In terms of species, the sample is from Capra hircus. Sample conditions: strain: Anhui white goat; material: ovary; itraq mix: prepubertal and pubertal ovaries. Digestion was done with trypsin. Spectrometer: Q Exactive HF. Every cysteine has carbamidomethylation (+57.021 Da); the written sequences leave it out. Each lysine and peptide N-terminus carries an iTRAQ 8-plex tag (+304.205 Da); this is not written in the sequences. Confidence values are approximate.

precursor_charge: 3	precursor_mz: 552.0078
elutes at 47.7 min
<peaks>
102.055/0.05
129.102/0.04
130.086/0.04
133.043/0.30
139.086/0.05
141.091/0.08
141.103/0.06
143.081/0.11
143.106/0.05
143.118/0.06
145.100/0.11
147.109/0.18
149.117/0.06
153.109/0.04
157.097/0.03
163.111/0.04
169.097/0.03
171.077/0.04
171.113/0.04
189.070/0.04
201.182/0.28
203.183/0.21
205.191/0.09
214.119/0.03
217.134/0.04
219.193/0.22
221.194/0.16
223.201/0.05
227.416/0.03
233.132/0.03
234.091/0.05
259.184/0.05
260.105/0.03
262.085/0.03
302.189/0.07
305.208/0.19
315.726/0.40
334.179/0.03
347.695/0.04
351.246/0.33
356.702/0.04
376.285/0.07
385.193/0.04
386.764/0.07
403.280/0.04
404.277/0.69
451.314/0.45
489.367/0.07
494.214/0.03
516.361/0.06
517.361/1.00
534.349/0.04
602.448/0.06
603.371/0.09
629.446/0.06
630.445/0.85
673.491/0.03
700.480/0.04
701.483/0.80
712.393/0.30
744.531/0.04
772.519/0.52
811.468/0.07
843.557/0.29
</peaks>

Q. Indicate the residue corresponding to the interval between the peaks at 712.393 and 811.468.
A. The residue matching the gap of 99.075 is valine (V), residue mass 99.068.

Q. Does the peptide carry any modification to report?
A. No, there is none to report.

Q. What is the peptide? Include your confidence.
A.
#1 VLLAAAVCTK (prob. 0.99)

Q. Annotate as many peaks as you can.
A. 451.314: y1, 712.393: y3, 356.702: y3^2, 811.468: y4, 404.277: b1, 517.361: b2, 630.445: b3, 701.483: b4, 772.519: b5, 843.557: b6, 534.349: y2-18, 347.695: y3-18^2, 376.285: a1, 489.367: a2, 602.448: a3, 673.491: a4, 143.081: int. AA, 143.118: int. AV-28, 171.113: int. AV, 214.119: int. AAA, 234.091: int. CT-28, 260.105: int. VC, 262.085: int. CT, 133.043: C(cam) immonium, 305.208: cleaved tag

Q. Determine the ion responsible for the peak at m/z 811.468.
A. Peak m/z 811.468 -> y4: the last 4 residues (VCTK), charge 1+.

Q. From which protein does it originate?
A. Coatomer subunit delta (ARCN1, A0A452G5I4), residues 1 to 10 (other genes whose proteins hold it: 1).

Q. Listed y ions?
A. y1, y3 and y4.